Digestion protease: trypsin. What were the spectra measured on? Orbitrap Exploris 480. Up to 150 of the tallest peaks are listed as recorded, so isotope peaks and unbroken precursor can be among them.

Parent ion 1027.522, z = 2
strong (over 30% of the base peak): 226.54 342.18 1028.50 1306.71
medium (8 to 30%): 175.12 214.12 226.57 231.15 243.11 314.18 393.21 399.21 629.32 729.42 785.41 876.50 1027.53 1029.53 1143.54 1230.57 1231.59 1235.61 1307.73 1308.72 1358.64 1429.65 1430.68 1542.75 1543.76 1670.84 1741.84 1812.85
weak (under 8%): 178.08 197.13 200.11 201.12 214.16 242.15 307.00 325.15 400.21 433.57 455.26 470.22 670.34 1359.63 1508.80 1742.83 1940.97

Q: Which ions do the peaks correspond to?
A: 175.12 y1 +R, 399.21 y3 +SH, 629.32 y5 +MV, 785.41 y7 +GV, 1143.54 y10 +DGW, 1230.57 y11 +S, 1358.64 y12 +Q, 1429.65 y13 +A, 1542.75 y14 +L, 1670.84 y15 +Q, 1741.84 y16 +A, 1812.85 y17 +A, 1940.97 y18 +Q, 242.15 b2 +IQ, 214.16 a2, 400.21 y3 isotope, 1359.63 y12 isotope, 1543.76 y14 isotope

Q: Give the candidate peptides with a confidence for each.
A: IQAAQLAQSDGWGVMVSHR (90%)

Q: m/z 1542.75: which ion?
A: For m/z 1542.75, the assignment is y14: the last 14 residues (LAQSDGWGVMVSHR), charge 1+.

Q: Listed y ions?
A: y1, y3, y5, y7, y10, y11, y12, y13, y14, y15, y16, y17 and y18.